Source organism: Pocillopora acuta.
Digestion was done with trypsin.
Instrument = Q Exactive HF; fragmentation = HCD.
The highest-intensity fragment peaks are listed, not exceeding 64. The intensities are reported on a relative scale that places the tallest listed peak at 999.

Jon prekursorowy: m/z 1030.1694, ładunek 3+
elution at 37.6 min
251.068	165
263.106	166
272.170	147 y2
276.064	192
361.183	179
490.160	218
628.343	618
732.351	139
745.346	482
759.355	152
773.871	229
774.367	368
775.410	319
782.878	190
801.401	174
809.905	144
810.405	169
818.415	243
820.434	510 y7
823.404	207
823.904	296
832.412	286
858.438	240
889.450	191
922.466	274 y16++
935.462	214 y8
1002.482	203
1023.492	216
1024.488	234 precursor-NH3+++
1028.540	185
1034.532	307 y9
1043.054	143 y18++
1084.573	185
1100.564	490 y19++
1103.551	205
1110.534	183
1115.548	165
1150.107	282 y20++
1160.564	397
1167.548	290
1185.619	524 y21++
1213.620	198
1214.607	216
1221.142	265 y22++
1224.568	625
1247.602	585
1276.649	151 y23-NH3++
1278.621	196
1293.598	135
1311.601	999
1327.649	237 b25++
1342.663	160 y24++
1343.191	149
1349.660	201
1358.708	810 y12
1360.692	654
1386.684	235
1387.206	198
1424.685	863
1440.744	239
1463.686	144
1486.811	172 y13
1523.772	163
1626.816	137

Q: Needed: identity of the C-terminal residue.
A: Arginine, R.

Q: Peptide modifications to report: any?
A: No, none to report.

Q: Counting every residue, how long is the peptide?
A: The peptide has 28 residues.

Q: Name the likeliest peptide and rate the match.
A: VSMSDQAAVDQILEDKPQVVDGQTVYPR
Confidence: high, 90%

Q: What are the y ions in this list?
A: y2, y7, y8, y9, y12, y13, y16, y18, y19, y20, y21, y22 and y24.

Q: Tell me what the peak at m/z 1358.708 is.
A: m/z 1358.708: y12, the last 12 residues (PQVVDGQTVYPR), charge 1+.

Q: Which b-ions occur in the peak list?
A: b25.